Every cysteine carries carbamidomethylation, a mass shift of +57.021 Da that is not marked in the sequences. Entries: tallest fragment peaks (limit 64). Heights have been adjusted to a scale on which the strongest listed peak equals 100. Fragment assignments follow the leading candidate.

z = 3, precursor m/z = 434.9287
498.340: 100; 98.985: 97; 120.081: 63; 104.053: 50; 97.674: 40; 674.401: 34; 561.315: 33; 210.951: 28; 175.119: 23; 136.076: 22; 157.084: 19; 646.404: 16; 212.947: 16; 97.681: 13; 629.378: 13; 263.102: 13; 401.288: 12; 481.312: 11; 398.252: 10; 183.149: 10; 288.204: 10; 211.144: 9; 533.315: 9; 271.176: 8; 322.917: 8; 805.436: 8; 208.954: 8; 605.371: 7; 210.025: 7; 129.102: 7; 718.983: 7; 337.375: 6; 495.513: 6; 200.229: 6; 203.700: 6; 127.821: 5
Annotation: 175.119 y1 +R, 288.204 y2 +I, 401.288 y3 +L, 498.340 y4 +P, 629.378 y5 +M, 398.252 b3 +LRQ, 561.315 b4 +Y, 674.401 b5 +L, 805.436 b6 +M, 271.176 y2-17, 481.312 y4-17, 646.404 a5, 183.149 internal PL-28, 211.144 internal PL, 104.053 Imm-M, 136.076 Imm-Y
Proposed peptide: LRQYLMPLIR - almost certain
PTMs: none
Explained intensity: 50%
Bond coverage: 7 of 9
Residues whose order the peaks leave open: L1-Q3

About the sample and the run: The study covers Leishmania tarentolae and Trypanosoma cruzi cruzi. Cleaved with trypsin. Acquisition: HCD on Q Exactive.